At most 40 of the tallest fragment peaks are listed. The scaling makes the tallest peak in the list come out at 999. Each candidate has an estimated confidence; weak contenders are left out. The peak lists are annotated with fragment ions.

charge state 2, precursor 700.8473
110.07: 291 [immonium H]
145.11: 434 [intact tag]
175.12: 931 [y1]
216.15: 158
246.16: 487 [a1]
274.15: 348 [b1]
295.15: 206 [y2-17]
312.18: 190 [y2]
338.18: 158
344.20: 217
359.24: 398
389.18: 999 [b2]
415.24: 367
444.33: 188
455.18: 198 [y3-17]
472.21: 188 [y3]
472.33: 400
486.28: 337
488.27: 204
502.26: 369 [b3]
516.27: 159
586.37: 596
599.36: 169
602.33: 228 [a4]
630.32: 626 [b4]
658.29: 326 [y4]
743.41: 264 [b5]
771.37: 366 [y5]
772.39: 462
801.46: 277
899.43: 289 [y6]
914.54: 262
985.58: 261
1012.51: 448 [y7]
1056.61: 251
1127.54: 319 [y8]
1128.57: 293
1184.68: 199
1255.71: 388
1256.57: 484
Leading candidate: (itraq4)-EDLQLWC(cam)HR, probability 99%
Chemical formula: C58[13C]3H93N18[15N]O17S; Precursor mass error: +0.9 ppm; Explained intensity: 55%; Observed mass: 1399.680 Da

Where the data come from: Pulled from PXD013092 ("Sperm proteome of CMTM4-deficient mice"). The sample was sourced from Mus musculus. The sample: material: sperm; itraq mix: Cmtm4 knockout and wild type. Proteolytic enzyme: trypsin. Spectra from Q Exactive.